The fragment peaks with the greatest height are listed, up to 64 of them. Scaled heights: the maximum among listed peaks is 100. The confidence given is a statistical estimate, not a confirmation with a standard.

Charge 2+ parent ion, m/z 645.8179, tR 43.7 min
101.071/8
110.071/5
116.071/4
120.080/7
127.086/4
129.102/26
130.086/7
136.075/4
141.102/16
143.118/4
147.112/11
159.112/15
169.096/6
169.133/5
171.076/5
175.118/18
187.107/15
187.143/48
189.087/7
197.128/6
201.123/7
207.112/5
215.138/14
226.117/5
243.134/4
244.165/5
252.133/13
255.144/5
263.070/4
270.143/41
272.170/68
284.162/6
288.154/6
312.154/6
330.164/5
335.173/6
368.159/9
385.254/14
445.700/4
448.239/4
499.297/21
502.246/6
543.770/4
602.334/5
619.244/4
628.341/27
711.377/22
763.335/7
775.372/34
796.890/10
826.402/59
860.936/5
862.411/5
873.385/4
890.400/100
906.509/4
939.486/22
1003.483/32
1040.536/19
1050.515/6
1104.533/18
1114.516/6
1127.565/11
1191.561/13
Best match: VSTLDM[Oxidation]ENLPR
Certainty: confident, 99%
Modifications: oxidation on M6; Elemental formula: C53H91N15O20S; Monoisotopic mass: 1289.6286 Da; Share of listed intensity explained: 75%; Backbone bonds with an ion: 10 of 10; Protein: Asparagine--tRNA ligase (asnS, Q9KSF9); Order not shown by the fragments: none
Peak annotations: 890.400: y7; 272.170: y2; 826.402: y7-CH4SO; 187.143: int. TL-CO; 270.143: b3-H2O; 775.372: y6; 1003.483: y8; 628.341: y5; 711.377: y6-CH4SO; 939.486: y8-CH4SO; 499.297: y4; 1040.536: y9-CH4SO; 1104.533: y9; 175.118: y1; 159.112: a2; 187.107: b2; 385.254: y3; 215.138: int. TL; 1191.561: y10; 1127.565: y10-CH4SO; 189.087: int. ST; 288.154: b3; 197.128: int. TL-H2O; 502.246: y8(2+); 169.096: b2-H2O; 312.154: int. TLD-H2O; 330.164: int. TLD; 171.076: int. ST-H2O; 255.144: y2-NH3; 445.700: y7(2+); 263.070: int. DM[Oxidation]

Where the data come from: Source organism: Vibrio cholerae O1 biovar El Tor str. N16961. Co-immunoprecipitation proteomics to identify proteins binding the small protein VcdP in Vibrio cholerae. Wild-type cells carrying an empty vector control or a SPA-tagged VcdP over-expression plasmid were pulled down with anti-FLAG antibody, in three replicates each. Experimental condition: material: cell lysate immunoprecipitate; genotype: wild type with SPA-tagged vcdP over-expression plasmid; treatment: anti-FLAG pull-down; medium: LB; time: mid-log phase. Digestion protease: trypsin. These are HCD spectra acquired on Q Exactive Plus.